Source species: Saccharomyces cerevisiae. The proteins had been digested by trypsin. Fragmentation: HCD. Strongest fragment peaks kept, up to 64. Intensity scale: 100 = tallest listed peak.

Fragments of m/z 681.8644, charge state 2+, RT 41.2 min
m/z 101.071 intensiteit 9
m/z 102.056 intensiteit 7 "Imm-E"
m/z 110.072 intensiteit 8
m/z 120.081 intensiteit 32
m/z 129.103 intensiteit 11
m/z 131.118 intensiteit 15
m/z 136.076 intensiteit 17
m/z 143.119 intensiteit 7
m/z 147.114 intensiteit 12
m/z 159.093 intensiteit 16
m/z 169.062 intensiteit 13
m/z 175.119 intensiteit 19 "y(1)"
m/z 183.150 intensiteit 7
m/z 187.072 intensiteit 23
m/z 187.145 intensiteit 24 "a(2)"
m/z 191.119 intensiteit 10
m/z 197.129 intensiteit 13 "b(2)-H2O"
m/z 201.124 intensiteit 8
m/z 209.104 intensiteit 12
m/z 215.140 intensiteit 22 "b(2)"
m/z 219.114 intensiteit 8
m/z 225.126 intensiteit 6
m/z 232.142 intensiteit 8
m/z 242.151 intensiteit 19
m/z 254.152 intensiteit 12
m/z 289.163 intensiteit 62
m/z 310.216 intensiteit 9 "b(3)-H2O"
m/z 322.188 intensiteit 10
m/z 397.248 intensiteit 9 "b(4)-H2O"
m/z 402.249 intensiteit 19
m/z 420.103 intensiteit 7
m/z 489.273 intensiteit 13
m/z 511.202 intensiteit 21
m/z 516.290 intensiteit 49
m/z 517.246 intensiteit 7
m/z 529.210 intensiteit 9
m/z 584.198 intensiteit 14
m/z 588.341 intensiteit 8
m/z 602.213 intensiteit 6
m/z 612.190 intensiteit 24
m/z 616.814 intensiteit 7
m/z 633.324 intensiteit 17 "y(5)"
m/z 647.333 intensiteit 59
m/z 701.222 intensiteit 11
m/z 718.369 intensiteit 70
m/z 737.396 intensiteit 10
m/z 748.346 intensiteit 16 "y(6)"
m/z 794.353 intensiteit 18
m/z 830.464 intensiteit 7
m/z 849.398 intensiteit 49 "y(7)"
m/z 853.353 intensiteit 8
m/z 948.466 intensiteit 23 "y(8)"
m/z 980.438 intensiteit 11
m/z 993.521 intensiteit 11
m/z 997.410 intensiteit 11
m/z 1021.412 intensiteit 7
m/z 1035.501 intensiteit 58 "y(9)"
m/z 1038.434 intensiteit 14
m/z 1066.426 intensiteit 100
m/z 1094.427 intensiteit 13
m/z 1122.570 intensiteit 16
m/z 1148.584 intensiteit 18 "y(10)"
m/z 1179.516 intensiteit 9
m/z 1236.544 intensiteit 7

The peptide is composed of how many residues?
Peptide length = 12 residues.

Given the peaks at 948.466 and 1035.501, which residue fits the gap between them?
Here the gap is 87.035, a match for serine (S) with its residue mass of 87.032.

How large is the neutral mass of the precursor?
In daltons, 1361.714, from (m/z − 1.00728) × 2.

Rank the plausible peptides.
LTISVTDTEVER
Assignment confidence: secure, 99%
Also possible: n/a

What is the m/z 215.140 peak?
The peak at m/z 215.140 is b(2): the first 2 residues (LT), charge 1+.

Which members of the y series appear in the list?
y1, y5, y6, y7, y8, y9 and y10.

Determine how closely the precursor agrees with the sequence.
From the calculated m/z, 681.8592, an error of +7.6 ppm follows.

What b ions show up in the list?
b2.